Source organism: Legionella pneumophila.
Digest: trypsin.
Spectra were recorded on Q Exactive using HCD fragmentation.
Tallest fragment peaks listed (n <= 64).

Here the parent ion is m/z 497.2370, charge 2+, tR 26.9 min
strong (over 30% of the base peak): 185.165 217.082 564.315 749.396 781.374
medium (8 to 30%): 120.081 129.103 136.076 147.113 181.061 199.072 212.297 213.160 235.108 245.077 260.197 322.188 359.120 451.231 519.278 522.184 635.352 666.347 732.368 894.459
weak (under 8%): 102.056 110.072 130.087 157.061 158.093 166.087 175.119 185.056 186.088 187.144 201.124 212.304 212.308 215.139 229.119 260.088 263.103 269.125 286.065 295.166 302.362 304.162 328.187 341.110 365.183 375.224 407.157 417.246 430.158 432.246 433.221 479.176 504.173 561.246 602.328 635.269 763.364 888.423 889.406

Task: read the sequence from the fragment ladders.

With m/z 497.2370 and charge 2+, the precursor has a neutral mass of 992.459 Da.

Take water plus a proton (19.018) as the start and read the y series from the C-terminus:
y1 166.087: +147.069 = F
y2 322.188: +156.101 = R
y3 451.231: +129.043 = E
y4 564.315: +113.084 = L/I
y5 635.352: +71.037 = A
y6 749.396: +114.044 = N
From the final y ion to the whole peptide (MH+): 244.07 = a gap that could be D + E, or M(+15.99) + P

In the b series, reading runs from the N-terminus and begins at a proton (1.007):
b2 245.077: +244.070 = a gap that could be D + E, or M(+15.99) + P
b3 359.120: +114.043 = N
b4 430.158: +71.038 = A

So far the sequence reads <gap 244.070>NALERF, with masses in place of the unread parts. Mass does not tell L from I, so L stands for either.

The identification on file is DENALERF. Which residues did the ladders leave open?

- DE: calculated 244.070, observed 244.070
Its calculated mass is 992.456 Da, and the precursor gives 992.459.

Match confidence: 99%
Assignments:
| m/z | ion |
|---|---|
| 102.056 | imm E |
| 120.081 | imm F |
| 166.087 | y1+ |
| 217.082 | a2+ |
| 245.077 | b2+ |
| 322.188 | y2+ |
| 341.110 | b3-H2O+ |
| 359.120 | b3+ |
| 430.158 | b4+ |
| 433.221 | y3-H2O+ |
| 451.231 | y3+ |
| 564.315 | y4+ |
| 635.352 | y5+ |
| 732.368 | y6-NH3+ |
| 749.396 | y6+ |